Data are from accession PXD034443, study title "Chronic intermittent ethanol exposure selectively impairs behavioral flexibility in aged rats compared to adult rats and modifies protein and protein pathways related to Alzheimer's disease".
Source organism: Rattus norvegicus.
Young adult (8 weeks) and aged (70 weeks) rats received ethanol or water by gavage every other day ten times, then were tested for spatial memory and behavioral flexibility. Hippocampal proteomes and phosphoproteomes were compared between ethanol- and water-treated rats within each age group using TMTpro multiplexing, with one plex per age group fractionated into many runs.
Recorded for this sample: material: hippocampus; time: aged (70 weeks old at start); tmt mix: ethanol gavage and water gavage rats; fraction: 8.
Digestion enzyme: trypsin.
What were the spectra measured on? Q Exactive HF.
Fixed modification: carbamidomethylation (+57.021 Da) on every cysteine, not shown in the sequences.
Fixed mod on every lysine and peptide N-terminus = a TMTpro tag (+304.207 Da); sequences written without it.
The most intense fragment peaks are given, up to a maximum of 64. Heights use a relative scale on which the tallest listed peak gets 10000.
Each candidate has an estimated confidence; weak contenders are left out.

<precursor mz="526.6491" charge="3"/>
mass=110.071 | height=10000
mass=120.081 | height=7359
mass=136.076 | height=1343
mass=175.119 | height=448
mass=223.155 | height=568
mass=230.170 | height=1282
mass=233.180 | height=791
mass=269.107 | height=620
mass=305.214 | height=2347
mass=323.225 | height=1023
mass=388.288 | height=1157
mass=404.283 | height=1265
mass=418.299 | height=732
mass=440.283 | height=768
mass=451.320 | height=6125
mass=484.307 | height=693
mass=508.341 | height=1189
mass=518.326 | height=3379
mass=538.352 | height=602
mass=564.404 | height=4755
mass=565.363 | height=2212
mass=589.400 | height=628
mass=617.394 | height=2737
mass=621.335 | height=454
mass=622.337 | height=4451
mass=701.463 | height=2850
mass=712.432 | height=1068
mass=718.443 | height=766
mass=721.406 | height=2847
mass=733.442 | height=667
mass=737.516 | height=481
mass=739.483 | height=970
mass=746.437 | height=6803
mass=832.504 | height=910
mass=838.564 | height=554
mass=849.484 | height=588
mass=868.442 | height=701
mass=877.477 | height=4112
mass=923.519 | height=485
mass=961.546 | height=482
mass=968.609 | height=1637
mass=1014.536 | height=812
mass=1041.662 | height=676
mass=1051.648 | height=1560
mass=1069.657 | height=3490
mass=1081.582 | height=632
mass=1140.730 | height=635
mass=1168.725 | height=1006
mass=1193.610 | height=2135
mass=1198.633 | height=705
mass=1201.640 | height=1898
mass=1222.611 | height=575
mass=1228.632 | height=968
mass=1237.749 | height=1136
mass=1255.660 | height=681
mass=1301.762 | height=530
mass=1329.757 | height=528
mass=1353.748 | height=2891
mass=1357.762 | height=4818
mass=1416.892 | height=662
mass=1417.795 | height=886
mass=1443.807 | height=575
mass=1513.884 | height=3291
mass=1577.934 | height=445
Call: VNVEMHLK
Chance of being right: 99%
Monoisotopic mass: 1576.9256 Da | Intensity explained: 43% | Backbone bonds with an ion: 7 of 7 | Source protein: Gap junction alpha-1 protein (Gja1, P08050) | Protein positions: 121-128 | Peptide ends: one end was not made by the enzyme
Annotated peaks: 110.071: imm H; 305.214: tag ion; 404.283: b1; 451.320: y1; 518.326: b2; 564.404: y2; 589.400: a3; 617.394: b3; 701.463: y3; 718.443: a4; 746.437: b4; 832.504: y4; 849.484: a5; 877.477: b5; 961.546: y5; 1014.536: b6; 1577.934: prec